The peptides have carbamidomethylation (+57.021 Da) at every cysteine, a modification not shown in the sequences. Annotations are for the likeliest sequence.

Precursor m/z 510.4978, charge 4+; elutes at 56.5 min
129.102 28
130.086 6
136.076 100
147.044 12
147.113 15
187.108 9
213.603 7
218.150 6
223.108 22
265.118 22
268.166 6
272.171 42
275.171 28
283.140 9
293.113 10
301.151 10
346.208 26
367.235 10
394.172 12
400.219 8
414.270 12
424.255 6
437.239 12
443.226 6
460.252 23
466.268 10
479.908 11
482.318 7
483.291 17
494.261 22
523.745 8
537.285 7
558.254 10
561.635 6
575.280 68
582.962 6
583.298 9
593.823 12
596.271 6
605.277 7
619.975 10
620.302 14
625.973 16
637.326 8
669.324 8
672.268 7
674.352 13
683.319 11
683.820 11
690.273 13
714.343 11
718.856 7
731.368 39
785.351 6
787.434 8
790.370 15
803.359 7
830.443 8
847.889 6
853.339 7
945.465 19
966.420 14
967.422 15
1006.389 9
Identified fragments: y(1) +K at 147.113; y(2) +A at 218.150; y(3) +G at 275.171; y(4) +A at 346.208; y(5) +N at 460.252; y(6) +D at 575.280; y(7) +V at 674.352; y(8) +G at 731.368; y(9) +V at 830.443; y(10) +D at 945.465; y(11)^2 +K at 537.285; y(12)^2 +I at 593.823; y(17)^3 at 582.962; y(18)^3 +E at 625.973; b(2) +YE at 293.113; b(7) at 853.339; b(8) +I at 966.420; b(10)^2 +KD at 605.277; b(12)^2 +VG at 683.319; b(14)^2 +VD at 790.370; y(1)-H2O at 129.102; y(1)-NH3 at 130.086; y(5)-NH3 at 443.226; y(6)-NH3 at 558.254; y(8)-NH3 at 714.343; b(10)-H2O^2 at 596.271; a(2) at 265.118; int N(-17.03)GK at 283.140; int KDVG at 400.219; immonium Y at 136.076; y(17)^3 isotope at 583.298; b(12)^2 isotope at 683.820; b(8) isotope at 967.422
Best match: YEN(-17.03)GKYDIKDVGVDNAGAK
Assignment confidence: moderate, 70%
Runners-up: another sequence or form - very low, 30%
Observed mass: 2037.962 Da

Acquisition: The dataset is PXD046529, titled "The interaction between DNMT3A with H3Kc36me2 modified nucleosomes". The sample originates from Homo sapiens. Conditions of this sample: material: recombinant DNMT3A1 (1-427) in complex with H3Kc36me2 nucleosomes; treatment: EDC/sulfo-NHS cross-linking; extract: gel bands above DNMT3A1 1-427, tryptic digest. Digestion was done with trypsin. The experiment used Orbitrap Fusion Lumos as its mass spectrometer.